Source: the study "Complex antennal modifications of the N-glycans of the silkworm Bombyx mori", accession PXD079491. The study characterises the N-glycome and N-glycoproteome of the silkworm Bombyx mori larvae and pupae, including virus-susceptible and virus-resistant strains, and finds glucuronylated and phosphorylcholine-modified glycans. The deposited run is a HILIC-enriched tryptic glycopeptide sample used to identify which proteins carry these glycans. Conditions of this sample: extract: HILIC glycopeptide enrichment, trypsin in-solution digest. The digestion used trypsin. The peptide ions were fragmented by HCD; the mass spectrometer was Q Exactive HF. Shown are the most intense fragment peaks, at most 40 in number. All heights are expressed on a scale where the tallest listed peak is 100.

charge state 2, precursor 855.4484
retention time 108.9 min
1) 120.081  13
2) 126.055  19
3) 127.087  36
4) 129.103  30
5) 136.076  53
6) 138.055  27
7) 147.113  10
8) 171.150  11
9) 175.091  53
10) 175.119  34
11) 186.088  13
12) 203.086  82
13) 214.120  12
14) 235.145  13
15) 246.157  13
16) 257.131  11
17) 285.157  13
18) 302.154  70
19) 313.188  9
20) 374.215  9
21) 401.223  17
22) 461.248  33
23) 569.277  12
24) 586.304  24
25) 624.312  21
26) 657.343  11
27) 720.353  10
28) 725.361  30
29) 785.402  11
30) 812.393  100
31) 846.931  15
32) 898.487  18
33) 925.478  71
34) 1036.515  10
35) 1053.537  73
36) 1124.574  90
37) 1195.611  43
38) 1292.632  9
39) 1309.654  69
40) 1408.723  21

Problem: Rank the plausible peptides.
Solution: {"AMVVNAAQLSTYSQAR": "near certain"}

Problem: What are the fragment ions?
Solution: 812.393 = y7 | 1124.574 = y10 | 203.086 = b2 | 1053.537 = y9 | 925.478 = y8 | 302.154 = b3 | 1309.654 = y12 | 136.076 = imm Y | 175.091 = a2 | 1195.611 = y11 | 175.119 = y1 | 461.248 = y4 | 725.361 = y6 | 586.304 = b6 | 1408.723 = y13 | 624.312 = y5 | 898.487 = b9 | 401.223 = b4 | 846.931 = prec-NH3++ | 246.157 = y2 | 285.157 = internal VNA | 186.088 = internal NA | 569.277 = b6-NH3 | 214.120 = internal VN | 657.343 = b7 | 785.402 = b8 | 1036.515 = y9-NH3 | 313.188 = internal VVN | 374.215 = y3 | 1292.632 = y12-NH3